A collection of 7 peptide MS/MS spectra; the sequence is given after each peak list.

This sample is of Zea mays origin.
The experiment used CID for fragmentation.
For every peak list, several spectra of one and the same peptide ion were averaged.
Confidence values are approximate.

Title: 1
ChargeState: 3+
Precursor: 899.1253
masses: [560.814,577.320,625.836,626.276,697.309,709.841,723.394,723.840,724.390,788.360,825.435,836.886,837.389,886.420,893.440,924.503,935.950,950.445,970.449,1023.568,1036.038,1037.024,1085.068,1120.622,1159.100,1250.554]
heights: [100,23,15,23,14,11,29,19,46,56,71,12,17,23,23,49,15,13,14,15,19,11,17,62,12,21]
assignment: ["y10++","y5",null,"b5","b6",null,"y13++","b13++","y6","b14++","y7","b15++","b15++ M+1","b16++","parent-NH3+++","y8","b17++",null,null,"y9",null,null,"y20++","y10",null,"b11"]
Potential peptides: {"YDTFVASVHETPVEPVVTFTSLTR": "probable"}
Modifications: none; Order taken from the database: Y1-F4, S7-T11, P12-V13, T20-R24

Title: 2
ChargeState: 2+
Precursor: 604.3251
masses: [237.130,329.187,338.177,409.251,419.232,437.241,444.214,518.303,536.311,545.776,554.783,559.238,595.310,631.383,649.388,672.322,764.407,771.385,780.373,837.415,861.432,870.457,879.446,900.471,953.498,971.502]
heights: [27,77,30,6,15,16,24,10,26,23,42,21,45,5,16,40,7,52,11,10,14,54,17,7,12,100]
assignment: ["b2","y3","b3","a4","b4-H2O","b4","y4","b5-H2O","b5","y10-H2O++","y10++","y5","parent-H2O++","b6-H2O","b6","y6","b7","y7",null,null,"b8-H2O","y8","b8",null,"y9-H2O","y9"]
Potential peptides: {"VHTVVLN(deam)DPGR": "confident"}
Modifications: deamidation on N7; Taxon: Zea mays; Order taken from the database: P9-R11

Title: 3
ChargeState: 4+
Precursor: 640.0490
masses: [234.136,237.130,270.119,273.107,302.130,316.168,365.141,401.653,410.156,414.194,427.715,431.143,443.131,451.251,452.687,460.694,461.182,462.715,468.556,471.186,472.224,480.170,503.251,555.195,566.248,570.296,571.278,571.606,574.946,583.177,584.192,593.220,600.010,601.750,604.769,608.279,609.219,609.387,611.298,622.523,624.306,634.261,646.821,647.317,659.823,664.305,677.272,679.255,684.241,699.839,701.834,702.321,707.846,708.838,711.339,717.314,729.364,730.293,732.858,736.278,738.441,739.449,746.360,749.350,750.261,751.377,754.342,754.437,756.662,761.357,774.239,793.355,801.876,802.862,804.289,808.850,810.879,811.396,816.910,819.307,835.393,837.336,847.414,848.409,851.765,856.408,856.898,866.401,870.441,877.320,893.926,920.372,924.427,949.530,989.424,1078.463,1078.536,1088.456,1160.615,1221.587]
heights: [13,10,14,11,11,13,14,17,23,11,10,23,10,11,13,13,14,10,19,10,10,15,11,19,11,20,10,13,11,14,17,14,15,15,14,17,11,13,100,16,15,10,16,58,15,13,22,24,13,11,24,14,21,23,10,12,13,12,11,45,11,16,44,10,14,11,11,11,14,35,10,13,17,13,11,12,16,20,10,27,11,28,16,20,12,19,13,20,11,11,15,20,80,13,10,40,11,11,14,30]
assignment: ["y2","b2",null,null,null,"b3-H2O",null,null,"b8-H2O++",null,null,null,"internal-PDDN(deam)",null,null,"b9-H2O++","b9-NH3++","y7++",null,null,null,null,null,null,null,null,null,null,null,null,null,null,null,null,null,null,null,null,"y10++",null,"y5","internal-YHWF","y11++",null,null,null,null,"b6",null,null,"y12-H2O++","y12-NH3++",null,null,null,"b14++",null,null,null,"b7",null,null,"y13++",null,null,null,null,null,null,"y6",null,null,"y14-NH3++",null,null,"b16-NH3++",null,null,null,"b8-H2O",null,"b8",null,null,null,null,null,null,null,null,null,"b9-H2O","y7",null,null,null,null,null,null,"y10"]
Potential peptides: {"VHPDDN(deam)GTTQAQAPSIYHWFGSK": "confident"}
Modifications: deamidation on N6; Order taken from the database: V1-H2, P3-N6, T9-Q10, A11-Q12, S15-I16, W19-G21, S22-K23

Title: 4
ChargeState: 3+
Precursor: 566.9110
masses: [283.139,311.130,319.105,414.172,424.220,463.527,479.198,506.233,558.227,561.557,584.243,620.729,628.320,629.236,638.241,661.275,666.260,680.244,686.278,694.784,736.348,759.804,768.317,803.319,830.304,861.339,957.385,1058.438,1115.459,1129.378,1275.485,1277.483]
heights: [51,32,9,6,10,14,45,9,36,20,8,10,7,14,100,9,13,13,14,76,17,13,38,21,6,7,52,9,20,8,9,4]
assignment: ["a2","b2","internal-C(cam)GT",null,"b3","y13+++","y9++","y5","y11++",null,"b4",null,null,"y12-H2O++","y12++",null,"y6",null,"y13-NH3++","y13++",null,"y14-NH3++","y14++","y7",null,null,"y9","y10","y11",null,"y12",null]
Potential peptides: {"YFIC(cam)GTPGHC(cam)GNGMK": "confident"}
Modifications: carbamidomethylation on C4 and carbamidomethylation on C10; Order taken from the database: P7-G8, G11-K15

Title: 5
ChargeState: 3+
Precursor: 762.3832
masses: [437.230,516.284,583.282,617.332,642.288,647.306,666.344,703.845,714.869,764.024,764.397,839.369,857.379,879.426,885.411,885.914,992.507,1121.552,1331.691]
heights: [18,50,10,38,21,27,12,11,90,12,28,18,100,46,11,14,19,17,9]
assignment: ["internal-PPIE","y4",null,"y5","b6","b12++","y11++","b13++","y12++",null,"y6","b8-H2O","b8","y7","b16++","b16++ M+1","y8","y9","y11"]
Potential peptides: {"YHANGVTNPPIEIDFTPPFR": "probable"}
Modifications: none; Order taken from the database: Y1-V6, T7-N8, P10-I11, P17-R20

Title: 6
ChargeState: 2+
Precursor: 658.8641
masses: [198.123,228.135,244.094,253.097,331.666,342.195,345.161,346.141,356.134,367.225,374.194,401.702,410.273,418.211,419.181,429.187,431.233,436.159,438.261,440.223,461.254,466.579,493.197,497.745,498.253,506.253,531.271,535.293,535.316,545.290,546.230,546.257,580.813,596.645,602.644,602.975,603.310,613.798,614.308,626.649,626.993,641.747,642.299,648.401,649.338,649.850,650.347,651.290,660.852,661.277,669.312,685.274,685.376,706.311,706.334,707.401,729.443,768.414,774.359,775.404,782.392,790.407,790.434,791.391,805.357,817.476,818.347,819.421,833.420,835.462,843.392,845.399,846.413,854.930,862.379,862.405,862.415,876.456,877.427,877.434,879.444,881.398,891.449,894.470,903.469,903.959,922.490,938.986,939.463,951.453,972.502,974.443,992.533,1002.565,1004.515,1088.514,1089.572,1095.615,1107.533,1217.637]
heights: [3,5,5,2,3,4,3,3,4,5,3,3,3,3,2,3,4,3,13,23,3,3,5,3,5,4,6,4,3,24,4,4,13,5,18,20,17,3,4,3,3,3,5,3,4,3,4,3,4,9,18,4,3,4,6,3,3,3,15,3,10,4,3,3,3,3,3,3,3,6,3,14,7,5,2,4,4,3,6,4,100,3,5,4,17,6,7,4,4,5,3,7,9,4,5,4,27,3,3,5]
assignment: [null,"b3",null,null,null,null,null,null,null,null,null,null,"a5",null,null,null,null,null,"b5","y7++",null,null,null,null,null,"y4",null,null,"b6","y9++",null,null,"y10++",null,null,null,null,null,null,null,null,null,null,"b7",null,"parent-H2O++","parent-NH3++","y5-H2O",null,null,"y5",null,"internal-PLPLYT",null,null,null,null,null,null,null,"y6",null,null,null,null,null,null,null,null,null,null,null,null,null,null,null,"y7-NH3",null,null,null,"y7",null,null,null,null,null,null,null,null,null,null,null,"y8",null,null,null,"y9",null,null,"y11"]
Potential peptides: {"VGAPLPLYTTER": "confident"}
Modifications: none; Order taken from the database: T9-R12

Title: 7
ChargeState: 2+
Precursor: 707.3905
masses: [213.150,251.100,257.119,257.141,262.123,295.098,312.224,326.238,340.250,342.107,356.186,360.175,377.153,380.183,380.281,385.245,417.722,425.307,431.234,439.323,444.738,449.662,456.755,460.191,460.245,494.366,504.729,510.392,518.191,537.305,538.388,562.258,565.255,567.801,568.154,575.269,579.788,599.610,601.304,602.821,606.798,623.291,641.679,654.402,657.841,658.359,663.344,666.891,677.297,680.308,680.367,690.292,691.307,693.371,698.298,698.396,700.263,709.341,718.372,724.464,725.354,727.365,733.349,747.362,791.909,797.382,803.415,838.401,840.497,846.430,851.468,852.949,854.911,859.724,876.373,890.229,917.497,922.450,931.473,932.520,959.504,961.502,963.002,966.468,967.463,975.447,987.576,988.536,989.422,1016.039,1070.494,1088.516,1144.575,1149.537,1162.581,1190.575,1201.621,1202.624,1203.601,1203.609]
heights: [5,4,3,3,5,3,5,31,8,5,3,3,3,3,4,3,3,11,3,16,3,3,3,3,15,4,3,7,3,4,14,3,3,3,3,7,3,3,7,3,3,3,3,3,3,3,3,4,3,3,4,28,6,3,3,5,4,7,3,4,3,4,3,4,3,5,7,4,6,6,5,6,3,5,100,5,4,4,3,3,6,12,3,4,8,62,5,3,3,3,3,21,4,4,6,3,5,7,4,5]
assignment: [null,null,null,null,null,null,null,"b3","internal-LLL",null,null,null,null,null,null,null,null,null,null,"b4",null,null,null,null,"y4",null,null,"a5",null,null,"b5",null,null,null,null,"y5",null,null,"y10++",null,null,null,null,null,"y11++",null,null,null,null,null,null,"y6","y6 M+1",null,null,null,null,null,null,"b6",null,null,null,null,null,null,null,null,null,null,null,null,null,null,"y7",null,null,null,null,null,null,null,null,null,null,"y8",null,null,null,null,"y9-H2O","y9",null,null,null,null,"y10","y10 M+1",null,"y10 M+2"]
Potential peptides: {"VLLLVWDDPTSR": "confident"}
Modifications: none; Order taken from the database: P9-R12